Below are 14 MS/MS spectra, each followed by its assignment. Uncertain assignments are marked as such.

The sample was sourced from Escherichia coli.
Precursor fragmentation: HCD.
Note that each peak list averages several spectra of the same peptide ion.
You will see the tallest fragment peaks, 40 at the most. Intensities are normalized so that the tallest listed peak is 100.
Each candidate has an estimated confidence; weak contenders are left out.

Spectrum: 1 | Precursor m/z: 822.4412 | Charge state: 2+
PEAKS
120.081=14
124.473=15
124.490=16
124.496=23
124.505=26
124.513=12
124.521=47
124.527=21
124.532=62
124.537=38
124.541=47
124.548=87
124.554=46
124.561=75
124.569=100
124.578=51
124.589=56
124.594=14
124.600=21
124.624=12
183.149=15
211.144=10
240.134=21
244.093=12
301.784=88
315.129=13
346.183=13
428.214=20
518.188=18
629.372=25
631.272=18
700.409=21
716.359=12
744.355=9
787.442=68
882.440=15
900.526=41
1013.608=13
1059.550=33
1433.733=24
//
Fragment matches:
ion	m/z
y3	346.183
y6	629.372
y7	700.409
y8	787.442
y9	900.526
y10	1013.608
y13	1433.733
b2	211.144
b5	631.272
b6	744.355
a2	183.149
a6	716.359
PSDW(+31.99) internal	518.188
Likeliest peptide: LPSDW(+31.99)LLSAGLINGR (confidence 99%)
Mods: dioxidation on W5
Molecular formula: C73H118N20O23
Theoretical neutral mass: 1642.8679 Da

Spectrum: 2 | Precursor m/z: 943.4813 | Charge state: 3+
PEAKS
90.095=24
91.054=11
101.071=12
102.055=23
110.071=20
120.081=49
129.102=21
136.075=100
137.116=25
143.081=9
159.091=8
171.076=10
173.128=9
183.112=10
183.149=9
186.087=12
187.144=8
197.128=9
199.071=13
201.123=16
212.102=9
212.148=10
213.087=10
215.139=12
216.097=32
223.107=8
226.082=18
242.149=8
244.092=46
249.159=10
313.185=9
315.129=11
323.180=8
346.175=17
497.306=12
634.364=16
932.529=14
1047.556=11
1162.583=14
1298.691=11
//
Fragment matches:
ion	m/z
y2	313.185
y4	497.306
y4++	249.159
y5	634.364
y8	932.529
y9	1047.556
y10	1162.583
y11	1298.691
b2	244.092
b2-H2O	226.082
a2	216.097
NEA internal	315.129
immonium Q	101.071
immonium E	102.055
immonium H	110.071
immonium F	120.081
Likeliest peptide: NELNEAAETLANFLK(+8.01)DDANIHAIQR(+10.01) (confidence 90%)
Mods: a heavy SILAC label on K15 and a heavy SILAC label on R25
Molecular formula: C108[13C]12H192N30[15N]6O42
Theoretical neutral mass: 2827.4220 Da

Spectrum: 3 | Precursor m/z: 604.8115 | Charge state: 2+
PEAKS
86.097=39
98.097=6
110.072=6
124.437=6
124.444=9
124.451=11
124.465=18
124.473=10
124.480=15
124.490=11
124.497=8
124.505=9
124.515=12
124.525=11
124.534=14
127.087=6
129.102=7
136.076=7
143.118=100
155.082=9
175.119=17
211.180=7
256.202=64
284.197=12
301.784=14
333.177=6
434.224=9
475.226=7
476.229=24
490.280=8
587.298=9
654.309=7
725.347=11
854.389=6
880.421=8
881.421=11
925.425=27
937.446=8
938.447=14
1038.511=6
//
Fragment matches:
ion	m/z
y3	333.177
y4	434.224
y6	654.309
y7	725.347
y8	854.389
y9	925.425
y10	1038.511
b2	284.197
y1-H2O	129.102
a1	143.118
a2	256.202
immonium L/I	86.097
immonium Y	136.076
Likeliest peptide: (+57.02)-LLAEAGYTADK (confidence 99%)
Mods: carbamidomethylation on the N-terminus
Molecular formula: C53H85N13O19
Theoretical neutral mass: 1207.6085 Da

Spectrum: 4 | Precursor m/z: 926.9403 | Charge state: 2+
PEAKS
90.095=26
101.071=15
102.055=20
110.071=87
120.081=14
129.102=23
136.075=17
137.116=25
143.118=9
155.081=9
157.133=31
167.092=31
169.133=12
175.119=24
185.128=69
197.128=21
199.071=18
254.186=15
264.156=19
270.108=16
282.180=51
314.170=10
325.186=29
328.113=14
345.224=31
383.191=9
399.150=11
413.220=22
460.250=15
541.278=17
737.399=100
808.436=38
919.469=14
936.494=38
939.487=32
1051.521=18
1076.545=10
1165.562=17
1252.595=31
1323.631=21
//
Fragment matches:
ion	m/z
y2	282.180
y3	413.220
y4	541.278
y6	737.399
y7	808.436
y8	936.494
y9	1051.521
y10	1165.562
y11	1252.595
y12	1323.631
b2	185.128
b3	314.170
y8-NH3	919.469
b4-H2O	383.191
a2	157.133
PV-CO internal	169.133
PV internal	197.128
PVQ internal	325.186
immonium Q	101.071
immonium E	102.055
Likeliest peptide: LAESEASNDQAPVQMPR(+10.01) (confidence 99%)
Mods: a heavy SILAC label on R17
Molecular formula: C69[13C]6H123N19[15N]4O29S
Theoretical neutral mass: 1851.8660 Da

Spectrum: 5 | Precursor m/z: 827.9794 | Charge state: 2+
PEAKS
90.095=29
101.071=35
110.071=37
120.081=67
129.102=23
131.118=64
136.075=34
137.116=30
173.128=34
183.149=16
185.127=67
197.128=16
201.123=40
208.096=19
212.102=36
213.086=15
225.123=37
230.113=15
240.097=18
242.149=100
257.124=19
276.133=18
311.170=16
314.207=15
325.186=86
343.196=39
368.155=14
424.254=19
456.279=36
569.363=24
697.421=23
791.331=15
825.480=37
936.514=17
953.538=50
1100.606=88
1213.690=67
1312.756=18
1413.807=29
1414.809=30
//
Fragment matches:
ion	m/z
y1	185.127
y4	456.279
y5	569.363
y6	697.421
y7	825.480
y8	953.538
y9	1100.606
y10	1213.690
y11	1312.756
y12	1413.807
b2	242.149
b3	343.196
y8-NH3	936.514
b2-NH3	225.123
b3-H2O	325.186
b4-H2O	424.254
TV-CO internal	173.128
TV internal	201.123
QT-H2O internal	212.102
QT internal	230.113
QQ internal	257.124
FQ internal	276.133
TVL internal	314.207
immonium Q	101.071
immonium F	120.081
y12 isotope	1414.809
Likeliest peptide: LQTVLFQQQLGTLR(+10.01) (confidence 99%)
Mods: a heavy SILAC label on R14
Molecular formula: C68[13C]6H125N17[15N]4O21
Theoretical neutral mass: 1653.9442 Da

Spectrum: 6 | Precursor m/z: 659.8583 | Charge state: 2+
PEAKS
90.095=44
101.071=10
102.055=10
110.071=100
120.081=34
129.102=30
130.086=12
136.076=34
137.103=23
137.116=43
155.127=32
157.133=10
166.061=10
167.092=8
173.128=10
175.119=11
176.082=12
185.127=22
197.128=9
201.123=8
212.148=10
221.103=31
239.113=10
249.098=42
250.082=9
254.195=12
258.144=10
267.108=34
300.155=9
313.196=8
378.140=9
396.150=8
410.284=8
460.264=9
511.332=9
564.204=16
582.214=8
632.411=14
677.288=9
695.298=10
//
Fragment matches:
ion	m/z
y1	155.127
y2	254.195
y4	410.284
y5	511.332
b2	267.108
b3	396.150
b5	582.214
b6	695.298
y1-H2O	137.116
b2-H2O	249.098
b3-H2O	378.140
b5-H2O	564.204
b6-H2O	677.288
a1	102.055
a2	239.113
TGV internal	258.144
GEI internal	300.155
immonium H	110.071
Likeliest peptide: EHEGEIITGVVK(+8.01) (confidence 99%)
Mods: a heavy SILAC label on K12
Molecular formula: C51[13C]6H95N13[15N]2O20
Theoretical neutral mass: 1317.7020 Da

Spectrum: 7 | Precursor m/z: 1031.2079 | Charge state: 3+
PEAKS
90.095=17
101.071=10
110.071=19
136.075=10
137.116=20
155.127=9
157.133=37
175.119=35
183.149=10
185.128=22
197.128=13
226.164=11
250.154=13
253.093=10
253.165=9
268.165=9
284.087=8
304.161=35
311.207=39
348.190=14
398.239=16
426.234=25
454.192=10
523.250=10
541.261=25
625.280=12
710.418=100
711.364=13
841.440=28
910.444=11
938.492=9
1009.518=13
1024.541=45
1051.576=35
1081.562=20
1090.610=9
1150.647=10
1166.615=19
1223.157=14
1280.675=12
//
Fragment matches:
ion	m/z
y1	175.119
y2	304.161
y7	841.440
y9	1051.576
y10	1150.647
y12++	710.418
y19++	1024.541
y20++	1081.562
y22++	1166.615
y24++	1280.675
b2	185.128
b3-CH4SO	268.165
a2	157.133
VP internal	197.128
LGLN internal	398.239
Likeliest peptide: AIM(+15.99)A(+42.05)SDLGLNPNSAGSDIRVPLPPLTEER (confidence 90%)
Mods: oxidation on M3 and trimethylation on A4
Molecular formula: C133H223N37O45S
Theoretical neutral mass: 3090.6019 Da

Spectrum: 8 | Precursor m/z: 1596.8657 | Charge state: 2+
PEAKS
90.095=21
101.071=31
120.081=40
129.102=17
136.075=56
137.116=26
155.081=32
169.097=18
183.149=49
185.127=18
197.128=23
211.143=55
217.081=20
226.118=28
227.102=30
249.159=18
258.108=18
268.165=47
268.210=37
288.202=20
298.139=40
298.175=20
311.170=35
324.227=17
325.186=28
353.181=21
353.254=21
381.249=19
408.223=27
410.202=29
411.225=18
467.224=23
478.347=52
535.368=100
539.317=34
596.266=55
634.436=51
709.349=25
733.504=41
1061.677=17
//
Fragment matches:
ion	m/z
y2	268.210
y4	478.347
y5	535.368
y6	634.436
y7	733.504
y11	1061.677
y1-H2O	137.116
a2	249.159
GPL internal	268.165
PLS internal	298.175
PLL internal	324.227
GPLL internal	381.249
PLSQI internal	539.317
immonium Q	101.071
immonium Y	136.075
Likeliest peptide: IYDTSSQPLSQILSQVQQDGASIVVGPLLK(+8.01) (confidence 60%)

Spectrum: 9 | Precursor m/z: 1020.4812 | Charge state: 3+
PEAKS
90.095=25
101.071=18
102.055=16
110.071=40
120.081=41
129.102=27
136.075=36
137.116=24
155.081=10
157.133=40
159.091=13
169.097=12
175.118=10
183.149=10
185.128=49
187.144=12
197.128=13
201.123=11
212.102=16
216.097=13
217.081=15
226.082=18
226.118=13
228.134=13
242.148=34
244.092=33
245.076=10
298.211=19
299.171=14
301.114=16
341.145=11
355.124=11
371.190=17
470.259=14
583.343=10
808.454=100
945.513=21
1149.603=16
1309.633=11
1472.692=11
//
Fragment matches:
ion	m/z
y2	242.148
y3	371.190
y4	470.259
y5	583.343
y7	808.454
y8	945.513
y10	1149.603
b2	185.128
b3	299.171
a2	157.133
NE-CO internal	216.097
TD internal	217.081
NE-H2O internal	226.082
PQ internal	226.118
LN internal	228.134
NE internal	244.092
DE internal	245.076
NEG internal	301.114
immonium Q	101.071
immonium E	102.055
immonium H	110.071
immonium F	120.081
immonium Y	136.075
Likeliest peptide: ALNEGATITDEASALEYC(+58.01)GFHPQLVEGR(+10.01) (confidence 90%)
Mods: carboxymethylation on C18 and a heavy SILAC label on R28
Molecular formula: C125[13C]6H201N31[15N]4O47S
Theoretical neutral mass: 3058.4217 Da

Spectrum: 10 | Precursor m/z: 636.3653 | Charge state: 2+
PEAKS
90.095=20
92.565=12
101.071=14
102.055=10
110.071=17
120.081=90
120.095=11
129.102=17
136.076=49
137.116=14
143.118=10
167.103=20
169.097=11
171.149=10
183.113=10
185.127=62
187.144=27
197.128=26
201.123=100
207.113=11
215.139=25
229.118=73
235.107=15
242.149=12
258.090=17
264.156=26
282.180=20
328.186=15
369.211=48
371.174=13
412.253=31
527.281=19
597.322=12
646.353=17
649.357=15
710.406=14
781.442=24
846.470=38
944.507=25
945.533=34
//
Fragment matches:
ion	m/z
y1	185.127
y2	282.180
y3	369.211
y5	597.322
y6	710.406
y7	781.442
y8	944.507
b2	215.139
b2-H2O	197.128
a2	187.144
immonium Y	136.076
Likeliest peptide: LTIYALLDSPR(+10.01) (confidence 99%)
Mods: a heavy SILAC label on R11
Molecular formula: C52[13C]6H96N10[15N]4O17
Theoretical neutral mass: 1270.7161 Da

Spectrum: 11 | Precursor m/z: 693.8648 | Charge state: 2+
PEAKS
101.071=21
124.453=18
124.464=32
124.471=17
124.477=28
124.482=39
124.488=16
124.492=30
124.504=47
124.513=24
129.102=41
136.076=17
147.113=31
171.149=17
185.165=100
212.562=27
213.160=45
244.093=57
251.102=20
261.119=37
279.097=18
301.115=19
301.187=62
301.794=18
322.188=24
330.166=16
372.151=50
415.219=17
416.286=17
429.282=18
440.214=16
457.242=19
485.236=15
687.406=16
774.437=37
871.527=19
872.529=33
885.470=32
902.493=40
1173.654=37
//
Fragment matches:
ion	m/z
y1	147.113
y4	416.286
y7	687.406
y8	774.437
y9	902.493
b3	244.093
b4	372.151
b5	485.236
y1-H2O	129.102
y9-NH3	885.470
a2	101.071
a5	457.242
GDQ internal	301.115
Likeliest peptide: AGDQIQSGVDAAI(+14.02)K (confidence 99%)
Mods: methylation on I13
Molecular formula: C58H99N17O22
Theoretical neutral mass: 1385.7151 Da

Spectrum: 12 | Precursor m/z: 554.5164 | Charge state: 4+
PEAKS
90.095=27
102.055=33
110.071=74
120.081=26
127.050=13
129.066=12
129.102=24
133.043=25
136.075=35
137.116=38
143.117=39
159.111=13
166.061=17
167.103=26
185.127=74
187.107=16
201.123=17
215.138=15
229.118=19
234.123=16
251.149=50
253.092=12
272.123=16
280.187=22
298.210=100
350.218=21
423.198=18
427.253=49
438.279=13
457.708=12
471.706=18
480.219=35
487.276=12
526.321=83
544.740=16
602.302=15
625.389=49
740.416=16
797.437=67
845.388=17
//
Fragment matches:
ion	m/z
y1	185.127
y2	298.210
y3	427.253
y4	526.321
y5	625.389
y6	740.416
y7	797.437
b2	251.149
b3	350.218
b4	487.276
b5	602.302
b7	845.388
b7++	423.198
b8++	480.219
b9++	544.740
b8-NH3++	471.706
VE-CO internal	201.123
VE internal	229.118
HD internal	253.092
GDV internal	272.123
immonium E	102.055
immonium H	110.071
immonium C(cam)	133.043
Likeliest peptide: LHVHDENNEC(+57.02)GIGDVVEIR(+10.01) (confidence 99%)
Mods: carbamidomethylation on C10 and a heavy SILAC label on R19
Molecular formula: C85[13C]6H145N25[15N]4O33S
Theoretical neutral mass: 2214.0363 Da

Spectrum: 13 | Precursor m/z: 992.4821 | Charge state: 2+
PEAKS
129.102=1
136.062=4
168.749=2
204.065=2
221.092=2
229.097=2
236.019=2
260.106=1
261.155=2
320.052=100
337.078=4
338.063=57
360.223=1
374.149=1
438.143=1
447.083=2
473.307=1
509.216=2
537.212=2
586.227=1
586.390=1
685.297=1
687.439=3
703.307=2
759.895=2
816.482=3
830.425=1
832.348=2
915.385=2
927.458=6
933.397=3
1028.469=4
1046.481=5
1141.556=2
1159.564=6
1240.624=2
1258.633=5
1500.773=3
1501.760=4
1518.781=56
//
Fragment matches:
ion	m/z
y2	261.155
y3	360.223
y4	473.307
y5	586.390
y6	687.439
y7	816.482
y14	1518.781
y14++	759.895
y1-H2O	129.102
y14-H2O	1500.773
y14-NH3	1501.760
Likeliest peptide: T(+79.97)QRPSTCNTVETLLVNK (confidence 70%); or TQRPSTCNT(+79.97)VETLLVNK (confidence 10%); or TQRPST(+79.97)CNTVETLLVNK (confidence 5%)

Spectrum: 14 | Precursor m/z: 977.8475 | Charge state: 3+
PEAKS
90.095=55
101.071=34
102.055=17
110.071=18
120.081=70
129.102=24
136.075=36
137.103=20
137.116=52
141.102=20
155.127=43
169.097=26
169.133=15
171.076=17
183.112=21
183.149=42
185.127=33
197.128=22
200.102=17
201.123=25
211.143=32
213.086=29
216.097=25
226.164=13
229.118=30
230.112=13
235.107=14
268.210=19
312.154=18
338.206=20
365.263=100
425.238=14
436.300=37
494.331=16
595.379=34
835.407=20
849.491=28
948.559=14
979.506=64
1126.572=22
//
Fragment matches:
ion	m/z
y1	155.127
y2	268.210
y3	365.263
y4	436.300
y8	849.491
y9	948.559
b2	229.118
y1-H2O	137.116
a2	201.123
immonium Q	101.071
immonium E	102.055
immonium F	120.081
Likeliest peptide: LDANLK(+8.01)DFEAQLASTETQVGNELAPLK(+8.01) (confidence 90%)
Mods: a heavy SILAC label on K6 and a heavy SILAC label on K27
Molecular formula: C115[13C]12H207N29[15N]4O45
Theoretical neutral mass: 2930.5208 Da